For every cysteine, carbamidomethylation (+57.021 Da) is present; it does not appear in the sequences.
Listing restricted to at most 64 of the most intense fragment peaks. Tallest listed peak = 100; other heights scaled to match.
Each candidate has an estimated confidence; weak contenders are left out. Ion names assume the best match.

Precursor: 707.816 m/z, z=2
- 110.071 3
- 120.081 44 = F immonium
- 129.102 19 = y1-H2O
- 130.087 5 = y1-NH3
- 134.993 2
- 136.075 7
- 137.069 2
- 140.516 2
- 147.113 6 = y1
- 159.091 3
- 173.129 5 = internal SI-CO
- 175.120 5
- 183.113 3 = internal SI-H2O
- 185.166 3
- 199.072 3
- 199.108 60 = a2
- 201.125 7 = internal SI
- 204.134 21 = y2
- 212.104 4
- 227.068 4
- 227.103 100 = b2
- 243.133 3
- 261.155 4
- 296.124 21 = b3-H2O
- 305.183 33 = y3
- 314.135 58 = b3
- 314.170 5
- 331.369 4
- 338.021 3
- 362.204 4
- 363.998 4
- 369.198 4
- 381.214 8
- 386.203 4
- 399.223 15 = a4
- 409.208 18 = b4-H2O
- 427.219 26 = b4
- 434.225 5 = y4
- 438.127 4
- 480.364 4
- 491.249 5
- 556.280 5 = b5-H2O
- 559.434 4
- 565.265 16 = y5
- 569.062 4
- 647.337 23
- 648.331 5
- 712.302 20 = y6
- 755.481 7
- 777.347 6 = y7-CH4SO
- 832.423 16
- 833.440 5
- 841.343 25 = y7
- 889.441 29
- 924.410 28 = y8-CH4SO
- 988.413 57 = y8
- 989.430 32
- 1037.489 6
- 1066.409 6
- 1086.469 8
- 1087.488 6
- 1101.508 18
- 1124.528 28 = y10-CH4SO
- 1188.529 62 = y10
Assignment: PESIFEM[Oxidation]METGK [95%]
Modifications: oxidation on M7
Intensity explained: 73%
Backbone bonds with an ion: 10 of 11
Source protein: Exosome complex component RRP42 (EXOSC7, Q15024)
Organism: Homo sapiens
Order taken from the database: P1-E2

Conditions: Material from Homo sapiens was analysed. Method used for fragmentation: HCD.